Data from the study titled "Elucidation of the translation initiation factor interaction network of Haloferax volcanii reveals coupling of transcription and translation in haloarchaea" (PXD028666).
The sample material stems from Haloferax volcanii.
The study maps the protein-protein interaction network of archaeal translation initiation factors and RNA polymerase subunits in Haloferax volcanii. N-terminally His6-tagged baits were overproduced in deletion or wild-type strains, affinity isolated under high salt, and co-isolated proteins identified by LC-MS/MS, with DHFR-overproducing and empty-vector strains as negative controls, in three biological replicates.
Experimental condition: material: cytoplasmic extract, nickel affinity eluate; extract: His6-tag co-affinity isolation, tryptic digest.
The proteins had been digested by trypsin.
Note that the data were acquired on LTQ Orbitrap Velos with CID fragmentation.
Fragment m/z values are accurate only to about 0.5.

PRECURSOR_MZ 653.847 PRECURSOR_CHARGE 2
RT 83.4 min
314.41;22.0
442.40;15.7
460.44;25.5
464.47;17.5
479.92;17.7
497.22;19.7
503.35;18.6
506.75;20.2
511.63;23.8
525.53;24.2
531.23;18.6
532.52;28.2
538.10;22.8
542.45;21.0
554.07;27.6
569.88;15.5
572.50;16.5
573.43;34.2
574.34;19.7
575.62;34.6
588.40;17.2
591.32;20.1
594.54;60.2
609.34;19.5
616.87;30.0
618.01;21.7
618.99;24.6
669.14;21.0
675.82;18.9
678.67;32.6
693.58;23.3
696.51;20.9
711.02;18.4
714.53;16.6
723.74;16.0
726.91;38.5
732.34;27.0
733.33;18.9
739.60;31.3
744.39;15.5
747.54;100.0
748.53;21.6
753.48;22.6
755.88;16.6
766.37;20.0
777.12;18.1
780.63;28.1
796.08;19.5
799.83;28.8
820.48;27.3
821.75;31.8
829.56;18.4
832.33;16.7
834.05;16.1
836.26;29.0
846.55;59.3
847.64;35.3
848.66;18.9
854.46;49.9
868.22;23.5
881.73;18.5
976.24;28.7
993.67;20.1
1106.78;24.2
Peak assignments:
460.44 → y4
575.62 → y5 +D
747.54 → y7 +TA
846.55 → y8 +V
993.67 → y9 +F
1106.78 → y10 +L
554.07 → y10++
314.41 → b3 +SIL
442.40 → y4-H2O
542.45 → b5-H2O
714.53 → b7-H2O
532.52 → a5
829.56 → y8-NH3 or b8-H2O
748.53 → y7 isotope
Proposed peptide: SILFVTADEPSK (prob. 99%)
Chemical formula: C59H95N13O20
Monoisotopic mass: 1305.6816 Da
Matched intensity: 27%
Bond coverage: 6 of 11
Order taken from the database: S1-I2, T6-A7, E9-K12